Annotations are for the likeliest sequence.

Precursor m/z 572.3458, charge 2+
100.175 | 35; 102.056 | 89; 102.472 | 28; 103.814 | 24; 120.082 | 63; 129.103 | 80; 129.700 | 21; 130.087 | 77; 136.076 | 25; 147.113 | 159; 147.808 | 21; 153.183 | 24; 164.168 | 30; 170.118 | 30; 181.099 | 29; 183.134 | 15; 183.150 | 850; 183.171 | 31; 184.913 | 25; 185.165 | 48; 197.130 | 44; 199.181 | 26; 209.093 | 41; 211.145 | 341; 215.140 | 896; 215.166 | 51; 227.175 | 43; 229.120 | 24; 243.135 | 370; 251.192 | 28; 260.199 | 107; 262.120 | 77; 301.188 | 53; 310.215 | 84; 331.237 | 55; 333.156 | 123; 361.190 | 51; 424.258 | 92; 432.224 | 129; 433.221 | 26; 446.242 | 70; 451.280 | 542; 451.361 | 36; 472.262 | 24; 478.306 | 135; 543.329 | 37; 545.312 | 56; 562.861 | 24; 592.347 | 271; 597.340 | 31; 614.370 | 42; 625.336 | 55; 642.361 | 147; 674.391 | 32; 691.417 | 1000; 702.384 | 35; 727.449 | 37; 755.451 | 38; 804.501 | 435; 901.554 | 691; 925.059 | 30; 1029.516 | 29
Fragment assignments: 102.056 [imm. E]; 120.082 [imm. F]; 129.103 [y1-H2O]; 130.087 [y1-NH3]; 147.113 [y1]; 183.150 [internal-PI-CO]; 211.145 [internal-PI]; 215.140 [a2]; 243.135 [b2]; 260.199 [y2]; 262.120 [internal-NF]; 310.215 [internal-PIV]; 331.237 [y3]; 333.156 [internal-NFA]; 361.190 [internal-VNF]; 424.258 [internal-PIVN]; 432.224 [internal-VNFA]; 446.242 [internal-NFAL]; 451.280 [y8 2+]; 478.306 [y4]; 592.347 [y5]; 642.361 [internal-PIVNFA]; 674.391 [y6-NH3]; 691.417 [y6]; 804.501 [y7]; 901.554 [y8]
Plausible peptides:
1. IEPIVNFALK (very high)
Calculated monoisotopic mass: 1142.6699 Da
Matched intensity: 85%
Protein match: Rotenone-insensitive NADH-ubiquinone oxidoreductase, mitochondrial (NDI1, P32340)
Location: 108-117
Species: Saccharomyces cerevisiae
Neutral mass: 1142.677 Da
Residues whose order the peaks leave open: I1-E2

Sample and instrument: Species of origin: Saccharomyces cerevisiae. Recorded for this sample: material: mitochondria; genotype: wild type; method: Orbitrap Exploris 480, DDA positive mode. Protease for the digest: trypsin. Fragmentation type: HCD.